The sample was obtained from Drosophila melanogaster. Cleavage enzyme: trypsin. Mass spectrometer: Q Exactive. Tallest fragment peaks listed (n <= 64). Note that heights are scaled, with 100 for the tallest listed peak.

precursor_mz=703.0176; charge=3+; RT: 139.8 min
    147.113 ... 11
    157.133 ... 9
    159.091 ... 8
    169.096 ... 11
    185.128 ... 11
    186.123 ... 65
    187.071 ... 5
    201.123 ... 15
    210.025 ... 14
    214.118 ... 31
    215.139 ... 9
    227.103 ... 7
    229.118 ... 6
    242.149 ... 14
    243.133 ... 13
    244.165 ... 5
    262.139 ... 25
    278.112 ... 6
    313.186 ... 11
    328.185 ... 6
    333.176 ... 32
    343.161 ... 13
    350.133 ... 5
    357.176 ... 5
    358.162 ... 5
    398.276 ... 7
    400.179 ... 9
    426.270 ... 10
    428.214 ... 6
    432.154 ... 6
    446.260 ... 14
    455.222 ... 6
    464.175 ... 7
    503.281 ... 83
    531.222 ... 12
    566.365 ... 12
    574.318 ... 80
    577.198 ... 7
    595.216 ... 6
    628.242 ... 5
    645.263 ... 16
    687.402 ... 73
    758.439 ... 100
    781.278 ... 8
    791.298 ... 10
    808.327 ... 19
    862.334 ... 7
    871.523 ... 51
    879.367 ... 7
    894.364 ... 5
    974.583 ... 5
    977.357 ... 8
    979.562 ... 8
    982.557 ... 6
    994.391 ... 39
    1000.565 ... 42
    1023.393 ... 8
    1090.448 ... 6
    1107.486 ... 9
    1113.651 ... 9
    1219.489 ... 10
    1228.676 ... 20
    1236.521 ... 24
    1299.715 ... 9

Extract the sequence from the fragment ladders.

With m/z 703.0176 and charge 3+, the precursor has a neutral mass of 2106.031 Da.

y series, C-terminal residue first, counted from water plus a proton (19.018):
y1 147.113: +128.095 = K
y2 262.139: +115.026 = D
y3 333.176: +71.037 = A
y4 446.260: +113.084 = L/I
y5 503.281: +57.021 = G
y6 574.318: +71.037 = A
y7 687.402: +113.084 = L/I
y8 758.439: +71.037 = A
y9 871.523: +113.084 = L/I
y10 1000.565: +129.042 = E
y11 1113.651: +113.086 = L/I
y12 1228.676: +115.025 = D
y13 1299.715: +71.039 = A
Last y ion to whole peptide (MH+): 807.32 = a stretch that the mass alone does not identify

b ions, from the N-terminus, starting at a proton (1.007):
b2 214.118: +213.111 = maybe G + R, or N + V; order not shown
b3 343.161: +129.043 = E
b4 400.179: +57.018 = G
b5 531.222: +131.043 = M
b6 645.263: +114.041 = N
b7 808.327: +163.064 = Y
b8 879.367: +71.040 = A
b9 994.391: +115.024 = D
b11 1236.521: +242.130 = maybe E + L/I, or K + N; order not shown

Partial sequence: <gap 213.111>EGMNYADLELALAGLADK. L is written for L/I.

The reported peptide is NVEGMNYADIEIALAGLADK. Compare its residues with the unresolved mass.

- NV: calculated 213.111, observed 213.111
Its calculated mass is 2106.030 Da, and the precursor gives 2106.031.

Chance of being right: 99%
Matched peaks: y8 at 758.439, y5 at 503.281, y6 at 574.318, y7 at 687.402, a2 at 186.123, y9 at 871.523, y10 at 1000.565, b9 at 994.391, y3 at 333.176, b2 at 214.118, y2 at 262.139, b11 at 1236.521, y12 at 1228.676, b7 at 808.327, b6 at 645.263, int. VE-CO at 201.123, y4 at 446.260, int. LAG at 242.149, b3 at 343.161, int. IE at 243.133, b5 at 531.222, y1 at 147.113, int. ALAG at 313.186, int. IA at 185.128, b7-NH3 at 791.298, b11-NH3 at 1219.489, int. IA-CO at 157.133, y11 at 1113.651, y13 at 1299.715, int. IE-CO at 215.139, b4 at 400.179, b9-NH3 at 977.357, int. NYAD at 464.175, b8 at 879.367, b8-NH3 at 862.334, y10-H2O at 982.557, b10-NH3 at 1090.448, int. VE at 229.118, int. NY at 278.112, int. EGMN at 432.154, int. EG at 187.071, int. GLAD at 357.176, b6-NH3 at 628.242, int. YAD at 350.133, int. DIE at 358.162